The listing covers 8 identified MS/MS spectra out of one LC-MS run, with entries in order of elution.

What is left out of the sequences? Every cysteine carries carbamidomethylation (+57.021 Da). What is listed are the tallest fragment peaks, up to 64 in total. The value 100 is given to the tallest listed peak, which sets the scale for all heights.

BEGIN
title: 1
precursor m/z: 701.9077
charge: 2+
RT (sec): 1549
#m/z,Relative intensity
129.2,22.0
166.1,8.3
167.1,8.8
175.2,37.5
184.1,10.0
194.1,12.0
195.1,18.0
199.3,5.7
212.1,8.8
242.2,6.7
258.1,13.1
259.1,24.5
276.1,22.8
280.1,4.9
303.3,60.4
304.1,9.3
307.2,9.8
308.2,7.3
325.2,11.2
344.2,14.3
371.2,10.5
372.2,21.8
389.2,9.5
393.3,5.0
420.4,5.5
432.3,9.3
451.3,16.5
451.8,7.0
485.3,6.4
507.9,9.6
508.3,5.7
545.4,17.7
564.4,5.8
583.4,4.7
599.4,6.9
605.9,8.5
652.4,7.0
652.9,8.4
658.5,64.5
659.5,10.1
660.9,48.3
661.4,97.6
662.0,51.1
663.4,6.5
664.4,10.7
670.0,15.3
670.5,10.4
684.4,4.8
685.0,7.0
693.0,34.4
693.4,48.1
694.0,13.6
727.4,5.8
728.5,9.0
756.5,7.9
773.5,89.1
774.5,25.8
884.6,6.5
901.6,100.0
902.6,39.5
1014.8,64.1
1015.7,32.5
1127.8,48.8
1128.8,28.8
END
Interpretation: QM[+15.9949]IIKDILEKR
Probability: 99%
Other candidates: none close
Chemical formula: C61H111N17O18S
Mass error: -0.4 ppm
Identified fragments: y7 (901.6); y6 (773.5); y5 (658.5); y8 (1014.8); y2 (303.3); y9 (1127.8); y7 isotope (902.6); y1 (175.2); prec-H2O²⁺ (693.0); y8 isotope (1015.7); y9 isotope (1128.8); y6 isotope (774.5); b2-NH3 (259.1); b2 (276.1); b3-NH3 (372.2); y4 (545.4); y7²⁺ (451.3); b2-H2O (258.1); b3-H2O (371.2); y5 isotope (659.5); y8²⁺ (507.9); b3 (389.2); y3 (432.3); b6-NH3 (728.5); y6-NH3 (756.5); y7-NH3 (884.6); b4-NH3 (485.3); y9²⁺ (564.4); b6-H2O (727.4)

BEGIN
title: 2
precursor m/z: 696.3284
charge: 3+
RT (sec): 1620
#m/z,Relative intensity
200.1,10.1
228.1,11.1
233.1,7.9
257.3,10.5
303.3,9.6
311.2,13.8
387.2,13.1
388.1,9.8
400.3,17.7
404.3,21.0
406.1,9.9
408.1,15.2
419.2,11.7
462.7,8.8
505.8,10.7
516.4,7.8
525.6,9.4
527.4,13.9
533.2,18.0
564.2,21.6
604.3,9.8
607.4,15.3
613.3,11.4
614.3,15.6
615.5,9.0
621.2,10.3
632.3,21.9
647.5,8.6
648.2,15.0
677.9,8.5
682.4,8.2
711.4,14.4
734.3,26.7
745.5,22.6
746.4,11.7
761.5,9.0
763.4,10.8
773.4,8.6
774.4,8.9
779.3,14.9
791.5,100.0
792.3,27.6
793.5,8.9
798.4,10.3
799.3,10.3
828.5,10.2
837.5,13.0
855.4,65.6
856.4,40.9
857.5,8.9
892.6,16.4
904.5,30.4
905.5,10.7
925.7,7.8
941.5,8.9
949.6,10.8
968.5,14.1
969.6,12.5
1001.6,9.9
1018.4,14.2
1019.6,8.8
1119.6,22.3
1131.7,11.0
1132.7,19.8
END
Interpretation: MSKGEVLM[+15.9949]LNIGSM[+15.9949]CTGAR
Probability: 95%
Other candidates: none close
Chemical formula: C83H147N25O29S4
Mass error: -2.2 ppm
Identified fragments: y8 (855.4); y8 isotope (856.4); b7 (745.5); b10 (1119.6); b6 (632.3); y5 (564.2); y4 or b4 (404.3); b5 (533.2); b8 (892.6); b6-H2O (614.3); y6 (711.4); y9 (968.5); b7 isotope (746.4); y7 (798.4); a6 (604.3); y3 (303.3); b5-NH3 (516.4)

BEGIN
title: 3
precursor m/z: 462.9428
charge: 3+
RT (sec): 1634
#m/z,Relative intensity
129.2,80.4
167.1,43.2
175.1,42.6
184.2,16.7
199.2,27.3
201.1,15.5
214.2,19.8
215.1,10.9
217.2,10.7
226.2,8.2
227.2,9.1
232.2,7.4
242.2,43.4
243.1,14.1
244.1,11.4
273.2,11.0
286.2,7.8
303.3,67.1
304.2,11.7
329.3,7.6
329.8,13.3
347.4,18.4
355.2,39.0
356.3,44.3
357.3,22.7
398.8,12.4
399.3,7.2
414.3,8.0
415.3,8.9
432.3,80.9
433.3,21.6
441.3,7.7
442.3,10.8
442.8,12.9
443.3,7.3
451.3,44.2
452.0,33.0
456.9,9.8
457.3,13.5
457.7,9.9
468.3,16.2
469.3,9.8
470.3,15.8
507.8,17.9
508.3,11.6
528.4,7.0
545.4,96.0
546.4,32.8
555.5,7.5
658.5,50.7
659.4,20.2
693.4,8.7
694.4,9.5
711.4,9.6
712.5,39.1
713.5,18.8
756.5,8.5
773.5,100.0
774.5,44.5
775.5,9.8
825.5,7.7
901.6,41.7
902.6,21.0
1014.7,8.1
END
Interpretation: QMIIKDILEKR
Probability: 99%
Other candidates: none close
Chemical formula: C61H111N17O17S
Mass error: +0.1 ppm
Identified fragments: y6 (773.5); y4 (545.4); y3 (432.3); y2 (303.3); y5 (658.5); y6 isotope (774.5); b3-NH3 or b6-H2O²⁺ (356.3); y7²⁺ (451.3); y1 (175.1); y7 (901.6); b3-H2O (355.2); y4 isotope (546.4); y3 isotope (433.3); y7 isotope (902.6); y5 isotope (659.4); y8²⁺ (507.8); b4-H2O (468.3); prec-H2O³⁺ (457.3); y5²⁺ (329.8); y4²⁺ (273.2); y7-H2O²⁺ (442.3); b6-H2O (711.4); y3-NH3 (415.3); y6-NH3 (756.5); y8 (1014.7); y3-H2O (414.3); y2-NH3 (286.2); b7-NH3 (825.5); y9-H2O²⁺ (555.5); a2 (232.2); y4-NH3 (528.4)

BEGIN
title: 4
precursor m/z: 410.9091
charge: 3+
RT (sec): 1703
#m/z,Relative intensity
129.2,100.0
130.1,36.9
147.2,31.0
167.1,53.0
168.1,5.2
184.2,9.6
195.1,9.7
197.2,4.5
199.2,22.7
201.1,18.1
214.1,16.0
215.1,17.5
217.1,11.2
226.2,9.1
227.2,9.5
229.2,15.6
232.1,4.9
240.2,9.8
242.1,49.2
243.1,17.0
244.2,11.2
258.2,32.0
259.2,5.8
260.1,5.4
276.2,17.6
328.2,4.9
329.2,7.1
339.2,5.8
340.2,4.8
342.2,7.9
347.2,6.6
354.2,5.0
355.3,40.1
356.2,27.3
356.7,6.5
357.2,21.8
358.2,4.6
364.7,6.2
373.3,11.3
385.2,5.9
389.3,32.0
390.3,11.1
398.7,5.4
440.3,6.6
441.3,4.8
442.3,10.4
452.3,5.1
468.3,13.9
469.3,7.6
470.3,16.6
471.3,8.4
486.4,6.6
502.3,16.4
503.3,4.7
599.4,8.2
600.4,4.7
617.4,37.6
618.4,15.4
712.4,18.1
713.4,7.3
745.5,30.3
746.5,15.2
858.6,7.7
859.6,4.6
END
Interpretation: QMIIKDILEK
Probability: 99%
Other candidates: none close
Chemical formula: C55H99N13O16S
Mass error: +0.1 ppm
Identified fragments: y1-H2O (129.2); b2-H2O (242.1); b3-H2O (355.3); y5 (617.4); y2-H2O (258.2); y3 (389.3); y1 (147.2); y6 (745.5); b6-NH3 (712.4); y2 (276.2); y4 (502.3); y5 isotope (618.4); y6 isotope (746.5); b4-H2O (468.3); b3 or y6²⁺ (373.3); y3 isotope (390.3); y3²⁺ (195.1); y5-H2O (599.4); y7 (858.6); b6-NH3 isotope (713.4); a2 (232.1); y4 isotope (503.3); y7 isotope (859.6)

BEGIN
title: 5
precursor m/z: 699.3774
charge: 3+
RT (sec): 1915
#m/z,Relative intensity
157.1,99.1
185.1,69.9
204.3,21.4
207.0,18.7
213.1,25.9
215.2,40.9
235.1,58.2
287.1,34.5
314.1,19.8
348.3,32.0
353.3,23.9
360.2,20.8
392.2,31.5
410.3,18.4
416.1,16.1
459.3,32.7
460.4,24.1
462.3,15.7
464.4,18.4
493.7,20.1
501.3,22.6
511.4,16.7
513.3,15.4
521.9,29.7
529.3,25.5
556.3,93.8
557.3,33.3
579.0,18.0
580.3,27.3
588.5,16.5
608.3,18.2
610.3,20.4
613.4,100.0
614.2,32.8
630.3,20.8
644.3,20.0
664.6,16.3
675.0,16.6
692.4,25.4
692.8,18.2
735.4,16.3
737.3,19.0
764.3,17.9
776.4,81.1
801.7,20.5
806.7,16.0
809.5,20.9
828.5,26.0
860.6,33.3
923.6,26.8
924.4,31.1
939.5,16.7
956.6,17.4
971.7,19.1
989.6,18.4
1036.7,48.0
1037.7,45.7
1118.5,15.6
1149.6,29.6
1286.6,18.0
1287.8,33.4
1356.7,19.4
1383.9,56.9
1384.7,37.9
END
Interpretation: ALETANLPHLLFYGPPGTGK
Probability: 99%
Other candidates: none close
Chemical formula: C98H150N24O27
Mass error: +0.1 ppm
Identified fragments: y7 (613.4); a2 (157.1); y6 (556.3); y8 (776.4); b2 (185.1); y13 (1383.9); y10 (1036.7); y13 isotope (1384.7); y6 isotope (557.3); y7 isotope (614.2); y5 (459.3); b10-H2O²⁺ (521.9); y11 (1149.6); y9 (923.6); y13²⁺ (692.4); y2 (204.3); y12²⁺ (644.3); b3 (314.1); y12 (1286.6); y18²⁺ (956.6); y9²⁺ or y13³⁺ (462.3)

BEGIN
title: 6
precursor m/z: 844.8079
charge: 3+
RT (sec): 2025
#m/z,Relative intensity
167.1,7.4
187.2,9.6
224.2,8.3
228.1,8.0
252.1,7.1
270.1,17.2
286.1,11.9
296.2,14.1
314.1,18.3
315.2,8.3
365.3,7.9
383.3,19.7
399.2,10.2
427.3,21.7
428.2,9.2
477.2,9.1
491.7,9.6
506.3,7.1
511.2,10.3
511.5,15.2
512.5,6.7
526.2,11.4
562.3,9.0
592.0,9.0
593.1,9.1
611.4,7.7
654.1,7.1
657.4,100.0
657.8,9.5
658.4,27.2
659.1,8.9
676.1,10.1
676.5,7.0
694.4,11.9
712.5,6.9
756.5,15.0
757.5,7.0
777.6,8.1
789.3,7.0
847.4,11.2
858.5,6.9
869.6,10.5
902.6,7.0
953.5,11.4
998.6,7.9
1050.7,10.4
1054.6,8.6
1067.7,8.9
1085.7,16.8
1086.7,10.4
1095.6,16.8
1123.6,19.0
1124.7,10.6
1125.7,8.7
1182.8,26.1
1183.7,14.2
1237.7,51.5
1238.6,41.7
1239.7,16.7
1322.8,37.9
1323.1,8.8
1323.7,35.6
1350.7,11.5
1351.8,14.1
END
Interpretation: GIDYLREYLNLPSEIVPATLKK
Probability: 99%
Other candidates: none close
Chemical formula: C117H190N28O34
Mass error: +0.8 ppm
Identified fragments: y6 (657.4); b10 (1237.7); b10 isotope (1238.6); a11 (1322.8); y11 (1182.8); b9 (1123.6); y10 (1085.7); a9 (1095.6); y7 (756.5); y11 isotope (1183.7); b3 (286.1); b11 (1350.7); b7 (847.4); b9 isotope (1124.7); y8 (869.6); y10 isotope (1086.7); b11²⁺ (676.1); y17³⁺ (657.8); y11²⁺ (592.0); b5 (562.3); y10-H2O (1067.7); y9 (998.6); y7 isotope (757.5)

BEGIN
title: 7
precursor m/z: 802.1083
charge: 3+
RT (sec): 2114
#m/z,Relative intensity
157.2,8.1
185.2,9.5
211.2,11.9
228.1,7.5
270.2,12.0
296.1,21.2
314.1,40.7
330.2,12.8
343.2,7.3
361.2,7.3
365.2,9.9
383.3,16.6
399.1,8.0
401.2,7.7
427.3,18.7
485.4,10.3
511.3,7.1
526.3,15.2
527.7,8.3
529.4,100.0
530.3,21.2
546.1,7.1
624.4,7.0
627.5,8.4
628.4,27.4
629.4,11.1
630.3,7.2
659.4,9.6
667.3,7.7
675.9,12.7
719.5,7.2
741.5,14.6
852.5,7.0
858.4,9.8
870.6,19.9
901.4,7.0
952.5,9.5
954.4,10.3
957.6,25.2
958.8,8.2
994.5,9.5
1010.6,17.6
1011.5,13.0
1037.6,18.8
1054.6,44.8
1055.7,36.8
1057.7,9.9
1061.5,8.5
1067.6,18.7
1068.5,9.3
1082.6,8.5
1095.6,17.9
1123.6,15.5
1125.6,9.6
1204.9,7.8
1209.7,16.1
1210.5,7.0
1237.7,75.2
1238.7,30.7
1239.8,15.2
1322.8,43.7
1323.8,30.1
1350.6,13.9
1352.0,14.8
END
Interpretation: GIDYLREYLNLPSEIVPATLK
Probability: 99%
Other candidates: none close
Chemical formula: C111H178N26O33
Mass error: -0.8 ppm
Identified fragments: y5 (529.4); b10 (1237.7); y10 (1054.6); y10 isotope (1055.7); b10 isotope (1238.7); y6 (628.4); y9 (957.6); y5 isotope (530.3); y8 (870.6); y10-NH3 (1037.6); a9 (1095.6); b8 (1010.6); b9 (1123.6); y7 (741.5); b11 (1350.6); b8 isotope (1011.5); b11²⁺ (675.9); y6 isotope (629.4); y10²⁺ (527.7); y9 isotope (958.8); y3 (361.2); y3-H2O (343.2); y5-H2O (511.3); y8-H2O (852.5)

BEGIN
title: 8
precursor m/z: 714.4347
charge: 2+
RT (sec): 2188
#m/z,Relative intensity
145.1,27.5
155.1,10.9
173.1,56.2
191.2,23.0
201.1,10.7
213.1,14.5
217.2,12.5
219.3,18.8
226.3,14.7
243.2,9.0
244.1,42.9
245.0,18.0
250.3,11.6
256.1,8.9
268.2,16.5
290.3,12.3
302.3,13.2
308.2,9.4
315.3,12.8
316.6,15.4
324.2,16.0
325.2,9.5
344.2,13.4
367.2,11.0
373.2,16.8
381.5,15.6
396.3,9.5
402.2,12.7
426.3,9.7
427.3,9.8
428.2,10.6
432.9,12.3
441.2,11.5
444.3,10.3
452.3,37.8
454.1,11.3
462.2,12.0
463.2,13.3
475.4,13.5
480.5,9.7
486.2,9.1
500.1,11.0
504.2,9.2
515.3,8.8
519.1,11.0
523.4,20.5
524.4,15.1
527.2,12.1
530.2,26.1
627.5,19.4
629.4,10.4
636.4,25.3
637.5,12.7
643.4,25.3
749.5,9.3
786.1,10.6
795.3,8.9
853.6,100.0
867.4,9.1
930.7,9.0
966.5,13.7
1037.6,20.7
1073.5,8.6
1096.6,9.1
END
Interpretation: TAAFALPILQALAK
Probability: 99%
Other candidates: none close
Chemical formula: C68H114N16O17
Mass error: +0.0 ppm
Identified fragments: y8 (853.6); b2 (173.1); b3 (244.1); a2 (145.1); y5 (530.2); y6 (643.4); y10 (1037.6); b4-H2O (373.2); y9 (966.5); y4 (402.2); b5 (462.2); b2-H2O (155.1); b5-H2O (444.3); y8²⁺ (427.3)

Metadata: Material from Chlamydomonas reinhardtii was analysed. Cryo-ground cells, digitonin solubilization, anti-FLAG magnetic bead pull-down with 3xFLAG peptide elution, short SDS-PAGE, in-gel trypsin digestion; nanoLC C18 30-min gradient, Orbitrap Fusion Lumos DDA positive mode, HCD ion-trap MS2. Recorded for this sample: material: cells; genotype: expressing Venus-3xFLAG-tagged chloroplast protein; treatment: anti-FLAG affinity purification; medium: TP medium, air bubbling, 150 umol photons m-2 s-1 light; extract: FLAG pull-down eluate, in-gel tryptic digest. Digestion of the proteins employed trypsin. Data acquired on Orbitrap Fusion Lumos. Fragment tolerance: 0.5 m/z.